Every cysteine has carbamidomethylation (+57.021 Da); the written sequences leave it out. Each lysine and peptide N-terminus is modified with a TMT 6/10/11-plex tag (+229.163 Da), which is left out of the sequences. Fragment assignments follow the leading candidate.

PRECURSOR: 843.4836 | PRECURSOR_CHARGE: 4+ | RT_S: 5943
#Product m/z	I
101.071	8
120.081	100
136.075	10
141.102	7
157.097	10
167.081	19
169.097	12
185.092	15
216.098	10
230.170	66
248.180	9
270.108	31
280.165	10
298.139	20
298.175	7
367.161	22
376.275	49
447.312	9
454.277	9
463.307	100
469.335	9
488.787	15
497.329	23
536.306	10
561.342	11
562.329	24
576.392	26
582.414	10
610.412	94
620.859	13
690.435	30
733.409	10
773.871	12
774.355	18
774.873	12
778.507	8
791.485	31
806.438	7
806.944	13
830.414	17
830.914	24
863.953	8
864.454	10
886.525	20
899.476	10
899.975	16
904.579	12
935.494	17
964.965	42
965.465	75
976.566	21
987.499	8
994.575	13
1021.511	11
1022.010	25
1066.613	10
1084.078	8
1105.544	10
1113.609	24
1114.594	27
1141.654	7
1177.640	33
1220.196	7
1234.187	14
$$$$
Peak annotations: y1+ = 376.275, y2+ = 463.307, y3+ = 576.392, y4+ = 690.435, y5+ = 791.485, y6+ = 904.579, b3+ = 497.329, b4+ = 610.412, b6+ = 778.507, b8+ = 994.575, b9+ = 1141.654, b14++ = 886.525, b18++ = 1113.609, b19++ = 1177.640, b20++ = 1234.187, b8-H2O+ = 976.566, a3+ = 469.335, a4+ = 582.414, int(PA-CO) = 141.102, int(PA) = 169.097, int(TN) = 216.098, int(PAE) = 298.139, immonium Q = 101.071, immonium F = 120.081, immonium Y = 136.075, cleaved tag = 230.170
Proposed peptide: GPILPAESFVVLYRPNQDQILTNLSK
Certainty: 0.99
Modified residues: only the fixed ones
Chemical formula: C149[13C]8H254N36[15N]2O43
Share of listed intensity explained: 55%
Backbone bonds with an ion: 14 of 25
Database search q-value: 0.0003
Source protein: Procollagen C-endopeptidase enhancer (PCOLCE, A0A8C0YXT5)
Taxon: Canis lupus

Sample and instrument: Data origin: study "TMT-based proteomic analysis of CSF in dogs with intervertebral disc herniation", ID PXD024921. Derived from Canis lupus familiaris. CSF proteins (35 µg) reduced, alkylated, acetone-precipitated, trypsin-digested, TMT 10-plex labelled with pooled internal standard (131); nano-LC on 50 cm PepMap C18, 120 min gradient, Q Exactive Plus positive DDA Top8. Sample details: material: cerebrospinal fluid; multiplexed groups: intervertebral disc herniation and healthy control, with pooled internal standard. Enzyme used for proteolysis: trypsin. Mass spectrometer: Q Exactive Plus.